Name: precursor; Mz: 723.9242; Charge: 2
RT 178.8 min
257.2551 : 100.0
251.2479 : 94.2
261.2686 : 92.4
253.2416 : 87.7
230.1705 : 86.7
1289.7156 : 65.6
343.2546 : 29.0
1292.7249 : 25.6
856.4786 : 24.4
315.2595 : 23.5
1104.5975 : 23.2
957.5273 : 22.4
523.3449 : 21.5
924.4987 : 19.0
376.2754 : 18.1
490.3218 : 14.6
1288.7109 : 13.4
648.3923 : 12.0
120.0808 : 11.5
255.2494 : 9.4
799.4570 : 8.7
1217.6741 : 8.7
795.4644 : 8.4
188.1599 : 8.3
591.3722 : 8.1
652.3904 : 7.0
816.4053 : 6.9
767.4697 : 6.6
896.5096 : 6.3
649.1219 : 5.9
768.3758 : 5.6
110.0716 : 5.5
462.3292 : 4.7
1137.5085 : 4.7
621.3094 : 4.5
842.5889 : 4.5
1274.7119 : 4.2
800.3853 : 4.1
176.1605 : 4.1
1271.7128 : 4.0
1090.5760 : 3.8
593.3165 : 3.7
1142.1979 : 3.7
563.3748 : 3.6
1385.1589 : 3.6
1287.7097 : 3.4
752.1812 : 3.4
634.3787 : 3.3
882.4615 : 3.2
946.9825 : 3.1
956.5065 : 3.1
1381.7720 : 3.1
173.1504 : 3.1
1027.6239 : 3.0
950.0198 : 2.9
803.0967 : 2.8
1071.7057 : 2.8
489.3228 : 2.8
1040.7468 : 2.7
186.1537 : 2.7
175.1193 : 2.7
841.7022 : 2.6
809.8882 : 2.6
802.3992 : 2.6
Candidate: (tmt)-LFTGFEFK(tmt) (confident)
PTMs: a TMT 6/10/11-plex tag on the N-terminus and a TMT 6/10/11-plex tag on K8; Elemental formula: C66[13C]8H109N11[15N]2O16; Error: +1.0 ppm; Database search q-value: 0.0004; Protein: Protein DEK (MGAL_10B037649, A0A8B6DCF7); Organism: Mytilus galloprovincialis; Measured neutral mass: 1445.834 Da
Assignments:
257.2551 : 100.0 [n/a]
251.2479 : 94.2 [n/a]
261.2686 : 92.4 [n/a]
253.2416 : 87.7 [n/a]
230.1705 : 86.7 [cleaved tag]
1289.7156 : 65.6 [n/a]
343.2546 : 29.0 [b1]
1292.7249 : 25.6 [n/a]
856.4786 : 24.4 [y5]
315.2595 : 23.5 [a1]
1104.5975 : 23.2 [y7]
957.5273 : 22.4 [y6]
523.3449 : 21.5 [y2]
924.4987 : 19.0 [b6]
376.2754 : 18.1 [y1]
490.3218 : 14.6 [b2]
1288.7109 : 13.4 [n/a]
648.3923 : 12.0 [b4]
120.0808 : 11.5 [imm. F]
255.2494 : 9.4 [n/a]
799.4570 : 8.7 [y4]
1217.6741 : 8.7 [n/a]
795.4644 : 8.4 [b5]
188.1599 : 8.3 [n/a]
591.3722 : 8.1 [b3]
652.3904 : 7.0 [y3]
816.4053 : 6.9 [n/a]
767.4697 : 6.6 [a5]
896.5096 : 6.3 [a6]
649.1219 : 5.9 [n/a]
768.3758 : 5.6 [n/a]
110.0716 : 5.5 [n/a]
462.3292 : 4.7 [a2]
1137.5085 : 4.7 [n/a]
621.3094 : 4.5 [n/a]
842.5889 : 4.5 [n/a]
1274.7119 : 4.2 [n/a]
800.3853 : 4.1 [n/a]
176.1605 : 4.1 [n/a]
1271.7128 : 4.0 [n/a]
1090.5760 : 3.8 [n/a]
593.3165 : 3.7 [n/a]
1142.1979 : 3.7 [n/a]
563.3748 : 3.6 [a3]
1385.1589 : 3.6 [n/a]
1287.7097 : 3.4 [n/a]
752.1812 : 3.4 [n/a]
634.3787 : 3.3 [y3-H2O]
882.4615 : 3.2 [n/a]
946.9825 : 3.1 [n/a]
956.5065 : 3.1 [n/a]
1381.7720 : 3.1 [n/a]
173.1504 : 3.1 [n/a]
1027.6239 : 3.0 [n/a]
950.0198 : 2.9 [n/a]
803.0967 : 2.8 [n/a]
1071.7057 : 2.8 [n/a]
489.3228 : 2.8 [n/a]
1040.7468 : 2.7 [n/a]
186.1537 : 2.7 [n/a]
175.1193 : 2.7 [n/a]
841.7022 : 2.6 [n/a]
809.8882 : 2.6 [n/a]
802.3992 : 2.6 [n/a]

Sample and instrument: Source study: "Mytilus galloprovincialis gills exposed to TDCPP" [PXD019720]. The sample was taken from Mytilus galloprovincialis. The sample: run type: fraction series; material: gills; mixed conditions: control, solvent control (acetone) and TDCPP 10 µg/L at 7 and 28 days; extract: high pH reversed-phase peptide fraction; fraction: fraction 8. The proteins were cleaved with trypsin. Spectrometer: LTQ Orbitrap Elite.